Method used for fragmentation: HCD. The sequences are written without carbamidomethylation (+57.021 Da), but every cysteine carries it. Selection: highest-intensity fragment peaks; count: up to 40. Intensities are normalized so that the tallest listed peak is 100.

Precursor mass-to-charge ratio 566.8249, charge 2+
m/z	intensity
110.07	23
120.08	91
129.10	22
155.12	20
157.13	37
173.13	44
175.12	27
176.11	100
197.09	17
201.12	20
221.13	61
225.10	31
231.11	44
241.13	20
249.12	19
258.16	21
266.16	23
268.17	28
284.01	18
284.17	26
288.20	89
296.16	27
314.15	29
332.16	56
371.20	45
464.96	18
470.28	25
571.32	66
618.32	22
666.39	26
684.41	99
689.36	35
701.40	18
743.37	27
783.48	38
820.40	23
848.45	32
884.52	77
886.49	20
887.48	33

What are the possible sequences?
FTTVLTVSHK
Match probability: 0.99
Runners-up: nothing close

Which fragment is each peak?
imm. H: 110.07
imm. F: 120.08
y1-H2O: 129.10
int(TV-CO): 173.13
int(TV): 201.12
a2: 221.13
int(SH): 225.10
b2-H2O: 231.11
b2: 249.12
y2-H2O: 266.16
y2: 284.17
b3-H2O: 332.16
y3: 371.20
y4: 470.28
y5: 571.32
y6-H2O: 666.39
y6: 684.41
y7: 783.48
y8: 884.52